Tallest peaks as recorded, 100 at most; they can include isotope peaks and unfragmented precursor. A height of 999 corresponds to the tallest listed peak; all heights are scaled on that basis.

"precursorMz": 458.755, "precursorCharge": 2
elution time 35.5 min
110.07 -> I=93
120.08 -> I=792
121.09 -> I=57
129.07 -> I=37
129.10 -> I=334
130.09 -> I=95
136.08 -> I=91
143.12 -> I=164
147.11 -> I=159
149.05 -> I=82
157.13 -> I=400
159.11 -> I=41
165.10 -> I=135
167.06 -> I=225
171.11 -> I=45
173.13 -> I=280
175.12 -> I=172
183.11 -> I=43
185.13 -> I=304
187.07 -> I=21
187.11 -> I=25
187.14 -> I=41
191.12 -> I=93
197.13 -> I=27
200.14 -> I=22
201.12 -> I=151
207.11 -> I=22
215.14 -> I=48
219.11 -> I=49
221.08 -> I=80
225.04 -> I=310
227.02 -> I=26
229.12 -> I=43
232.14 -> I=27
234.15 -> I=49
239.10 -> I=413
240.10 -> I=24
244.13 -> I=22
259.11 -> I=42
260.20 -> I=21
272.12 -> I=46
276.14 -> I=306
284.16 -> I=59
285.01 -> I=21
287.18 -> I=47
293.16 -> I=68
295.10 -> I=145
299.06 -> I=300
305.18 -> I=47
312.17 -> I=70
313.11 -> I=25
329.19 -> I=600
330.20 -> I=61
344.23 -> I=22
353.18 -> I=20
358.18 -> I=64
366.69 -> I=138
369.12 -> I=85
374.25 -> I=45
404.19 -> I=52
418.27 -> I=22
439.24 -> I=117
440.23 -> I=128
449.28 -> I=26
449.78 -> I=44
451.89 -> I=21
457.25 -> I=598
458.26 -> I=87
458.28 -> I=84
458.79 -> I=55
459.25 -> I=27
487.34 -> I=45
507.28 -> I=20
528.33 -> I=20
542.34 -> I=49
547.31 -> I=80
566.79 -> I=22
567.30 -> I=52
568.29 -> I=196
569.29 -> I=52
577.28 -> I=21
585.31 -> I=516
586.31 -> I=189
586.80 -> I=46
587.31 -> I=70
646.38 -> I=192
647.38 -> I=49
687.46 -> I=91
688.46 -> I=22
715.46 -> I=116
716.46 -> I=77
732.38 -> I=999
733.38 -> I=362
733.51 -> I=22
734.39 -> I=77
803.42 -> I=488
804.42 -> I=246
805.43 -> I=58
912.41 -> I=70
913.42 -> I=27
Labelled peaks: imm. F (120.08) | imm. F 13C (121.09) | a2 (157.13) | y1 (175.12) | b2 (185.13) | int. AF-CO (191.12) | int. AF (219.11) | y2 (232.14) | int. FQ (276.14) | y5^2 (293.16) | y3-NH3 (312.17) | y3 (329.19) | y3 13C (330.20) | y6-NH3^2 (358.18) | y6^2 (366.69) | int. FQQ (404.19) | y4-H2O (439.24) | y4-NH3 (440.23) | y5-NH3 (568.29) | y5-NH3 13C (569.29) | y5 (585.31) | y5 13C (586.31) | y6 (732.38) | y6 13C (733.38) | y6 13C2 (734.39) | y7 (803.42) | y7 13C (804.42) | y7 13C2 (805.43)
Interpretation: LAFQQPGR
Confidence: firm, 99%
PTMs: none; Elemental formula: C41H65N13O11; Matched intensity: 52%; Bond coverage: 6 of 7; Taxon: Homo sapiens; Measured neutral mass: 915.495 Da

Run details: In terms of species, the sample is from Homo sapiens. Fragmentation: HCD.